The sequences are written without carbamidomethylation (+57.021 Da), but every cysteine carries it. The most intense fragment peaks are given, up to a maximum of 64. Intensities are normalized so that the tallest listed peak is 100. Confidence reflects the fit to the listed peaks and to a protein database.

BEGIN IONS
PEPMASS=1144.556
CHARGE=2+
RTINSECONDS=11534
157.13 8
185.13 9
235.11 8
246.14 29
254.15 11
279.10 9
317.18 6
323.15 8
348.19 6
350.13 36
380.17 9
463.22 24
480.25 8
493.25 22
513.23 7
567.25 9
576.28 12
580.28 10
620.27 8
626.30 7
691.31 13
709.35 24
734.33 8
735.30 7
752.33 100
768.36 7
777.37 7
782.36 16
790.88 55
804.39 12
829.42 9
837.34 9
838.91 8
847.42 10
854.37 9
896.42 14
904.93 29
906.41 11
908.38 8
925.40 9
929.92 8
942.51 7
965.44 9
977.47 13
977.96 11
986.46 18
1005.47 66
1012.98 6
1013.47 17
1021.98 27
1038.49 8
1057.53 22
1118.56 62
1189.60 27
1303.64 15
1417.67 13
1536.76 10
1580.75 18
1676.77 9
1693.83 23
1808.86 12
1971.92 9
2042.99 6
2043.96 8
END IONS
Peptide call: ANHGISGDPGVIANNYIDYAIN, 0.99
PTMs: none
Calculated mass: 2287.0869 Da
Cleavages seen: 16 of 21
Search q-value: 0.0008
Specificity: one end was not made by the enzyme
Residues whose order the peaks leave open: A1-H3, G7-D8, P9-G10, I21-N22
Ions assigned:
  246.14 y2
  317.18 y3
  480.25 y4
  1536.76 y14
  323.15 b3
  380.17 b4
  493.25 b5
  580.28 b6
  752.33 b8
  906.41 b10
  1005.47 b11
  1118.56 b12
  1189.60 b13
  1303.64 b14
  1417.67 b15
  709.35 b15(2+)
  1580.75 b16
  790.88 b16(2+)
  1693.83 b17
  847.42 b17(2+)
  1808.86 b18
  904.93 b18(2+)
  1971.92 b19
  986.46 b19(2+)
  1021.98 b20(2+)
  463.22 y4-NH3
  734.33 b8-H2O
  735.30 b8-NH3
  782.36 b16-NH3(2+)
  838.91 b17-NH3(2+)
  896.42 b18-NH3(2+)
  977.96 b19-NH3(2+)
  1012.98 b20-H2O(2+)
  1013.47 b20-NH3(2+)
  157.13 IA-CO internal
  185.13 IA internal
  235.11 YA internal
  254.15 PGV internal
  279.10 DY internal
  348.19 YAI internal
  350.13 DYA internal

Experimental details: Proteolysis: trypsin. Recorded with HCD fragmentation (instrument: Q Exactive).